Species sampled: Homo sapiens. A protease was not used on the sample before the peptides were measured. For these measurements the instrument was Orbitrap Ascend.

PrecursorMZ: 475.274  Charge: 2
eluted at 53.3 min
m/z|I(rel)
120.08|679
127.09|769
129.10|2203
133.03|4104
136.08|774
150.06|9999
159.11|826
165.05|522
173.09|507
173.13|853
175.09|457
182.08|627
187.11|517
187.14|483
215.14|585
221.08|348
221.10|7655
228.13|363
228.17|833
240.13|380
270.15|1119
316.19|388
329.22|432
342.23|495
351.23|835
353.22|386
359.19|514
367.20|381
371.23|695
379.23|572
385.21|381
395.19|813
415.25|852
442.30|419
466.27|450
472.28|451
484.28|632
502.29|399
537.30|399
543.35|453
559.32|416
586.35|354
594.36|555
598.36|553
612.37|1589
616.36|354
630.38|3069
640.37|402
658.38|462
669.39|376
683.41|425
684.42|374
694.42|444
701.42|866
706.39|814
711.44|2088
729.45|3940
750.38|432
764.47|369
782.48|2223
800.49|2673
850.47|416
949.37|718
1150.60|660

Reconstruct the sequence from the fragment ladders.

The precursor at m/z 475.274 with charge 2+ has a neutral mass of 948.533 Da.

y ions, from the C-terminus, starting at water plus a proton (19.018):
y1 150.06: +131.04 = M
y2 221.10: +71.04 = A
y? 850.47: +629.37 = residues left unassigned
The last y ion falls 99.07 short of MH+, which corresponds to V

b series, reading in from the N-terminus, initial value a proton (1.007):
b2 228.17: +227.16 = tentatively K + V, order unknown
b3 329.22: +101.05 = T
b4 442.30: +113.08 = L/I
b5 543.35: +101.05 = T
b6 630.38: +87.03 = S
b7 729.45: +99.07 = V
b8 800.49: +71.04 = A
Last b -> MH+ - H2O (whole peptide): 131.04 = M

From b 228.17, y 850.47 and the neutral mass: 128.09 = K

Peptide: VKTITSVAM | calculated mass: 948.531 Da. The mass differences alone cannot distinguish L from I.

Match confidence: firm, 99%
Peak assignments:
150.06: y(1)
159.11: internal SV-CO
187.11: internal SV
187.14: internal TI-CO
215.14: internal TI
221.10: y(2)
228.17: b(2)
316.19: internal TIT
329.22: b(3)
359.19: internal TSVA
442.30: b(4)
466.27: precursor-H2O^2+
543.35: b(5)
612.37: b(6)-H2O
630.38: b(6)
711.44: b(7)-H2O
729.45: b(7)
782.48: b(8)-H2O
800.49: b(8)
850.47: y(8)